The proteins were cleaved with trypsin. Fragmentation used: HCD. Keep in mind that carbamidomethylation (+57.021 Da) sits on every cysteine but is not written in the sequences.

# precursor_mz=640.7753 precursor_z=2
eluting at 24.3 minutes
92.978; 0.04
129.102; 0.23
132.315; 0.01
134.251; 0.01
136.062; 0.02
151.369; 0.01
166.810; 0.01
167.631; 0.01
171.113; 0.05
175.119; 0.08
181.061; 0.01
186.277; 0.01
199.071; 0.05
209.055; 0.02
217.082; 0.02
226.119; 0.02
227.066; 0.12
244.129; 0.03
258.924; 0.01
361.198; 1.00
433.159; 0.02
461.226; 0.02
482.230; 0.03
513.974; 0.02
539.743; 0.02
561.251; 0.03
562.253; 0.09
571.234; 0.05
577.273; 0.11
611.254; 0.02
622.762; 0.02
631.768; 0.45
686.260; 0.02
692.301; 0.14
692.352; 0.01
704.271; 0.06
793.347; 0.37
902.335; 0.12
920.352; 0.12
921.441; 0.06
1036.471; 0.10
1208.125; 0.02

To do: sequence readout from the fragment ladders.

In neutral form, the 2+ precursor at m/z 640.7753 has a mass of 1279.536 Da.

Starting from water plus a proton (19.018), the y series reads from the C-terminus:
y1 175.119: +156.101 = R
y2 361.198: +186.079 = W
y4 577.273: +216.075 = possibly D + T, or E + S
y5 692.301: +115.028 = D
y6 793.347: +101.046 = T
y7 921.441: +128.094 = K
y8 1036.471: +115.030 = D
Last y -> MH+ (whole peptide): 244.07 = possibly D + E, or M(+15.99) + P

The b ladder begins at 1.007 (a proton) and is read from the N-terminus:
b? 704.271: +703.264 = an unread stretch
b? 920.352: +216.081 = possibly D + T, or E + S
Spacing between the final b ion and MH+ minus water: 342.18 = possibly R + W

So far the sequence reads [244.07 Da]DKTD[216.081 Da]WR, with masses in place of the unread parts.

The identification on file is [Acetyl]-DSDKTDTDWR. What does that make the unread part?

The gap of 244.07 is [Acetyl]-DS, calculated 244.070.
The gap of 216.081 is TD, calculated 216.075.
Total: 1279.532 Da calculated, 1279.536 Da from the precursor.

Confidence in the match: secure
Identified fragments: 175.119 (y1) | 217.082 (a2) | 227.066 (b2-H2O) | 244.129 (internal-DK) | 361.198 (y2) | 433.159 (internal-TDTD) | 461.226 (y7^2) | 562.253 (y9^2) | 571.234 (b5-H2O) | 577.273 (y4) | 631.768 (prec-H2O^2) | 686.260 (b6-H2O) | 692.301 (y5) | 704.271 (b6) | 793.347 (y6) | 902.335 (b8-H2O) | 920.352 (b8) | 921.441 (y7) | 1036.471 (y8)